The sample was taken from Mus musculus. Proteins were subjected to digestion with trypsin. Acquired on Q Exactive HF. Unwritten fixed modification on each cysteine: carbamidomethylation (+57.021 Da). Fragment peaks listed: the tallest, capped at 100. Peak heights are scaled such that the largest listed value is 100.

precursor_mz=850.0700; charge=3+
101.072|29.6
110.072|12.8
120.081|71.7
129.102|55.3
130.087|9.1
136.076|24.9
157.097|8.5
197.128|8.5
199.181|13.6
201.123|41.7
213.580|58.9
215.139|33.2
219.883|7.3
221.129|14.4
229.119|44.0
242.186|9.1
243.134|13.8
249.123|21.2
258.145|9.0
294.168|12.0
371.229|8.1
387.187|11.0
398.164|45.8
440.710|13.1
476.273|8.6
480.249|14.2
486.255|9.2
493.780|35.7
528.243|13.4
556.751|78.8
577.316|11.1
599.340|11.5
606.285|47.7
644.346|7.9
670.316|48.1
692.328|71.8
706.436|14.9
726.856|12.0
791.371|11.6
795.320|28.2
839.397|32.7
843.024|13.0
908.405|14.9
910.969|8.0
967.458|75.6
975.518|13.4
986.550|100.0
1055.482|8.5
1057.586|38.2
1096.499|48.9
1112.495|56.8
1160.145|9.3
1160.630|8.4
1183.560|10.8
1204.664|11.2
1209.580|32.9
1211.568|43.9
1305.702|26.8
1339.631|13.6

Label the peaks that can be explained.
101.072: imm. Q
110.072: imm. H
120.081: imm. F
129.102: y1-H2O
130.087: y1-NH3
157.097: internal GV
201.123: internal DI-CO
215.139: internal LE-CO
229.119: internal DI
243.134: internal LE
294.168: b2
398.164: b6²⁺
480.249: y4
528.243: b8²⁺
556.751: b9²⁺
606.285: b10²⁺
670.316: b11²⁺
692.328: y6
726.856: b12²⁺
791.371: b13²⁺
795.320: b6
839.397: y7
908.405: b7
967.458: y9
1055.482: b8
1096.499: y10
1112.495: b9
1209.580: y11
1211.568: b10
1339.631: b11

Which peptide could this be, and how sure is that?
RHPCEDIFGVQLEGAFPDTMTK
Conf.: high, 99%
Runners-up: nothing close

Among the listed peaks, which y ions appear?
y4, y6, y7, y9, y10 and y11.

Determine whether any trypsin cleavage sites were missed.
Missed sites: 1, after R1.

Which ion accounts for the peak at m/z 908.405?
You are looking at b7 at m/z 908.405, which corresponds to the first 7 residues (RHPCEDI), charge 1+.

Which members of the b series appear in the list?
b2, b6, b7, b8, b9, b10, b11, b12 and b13.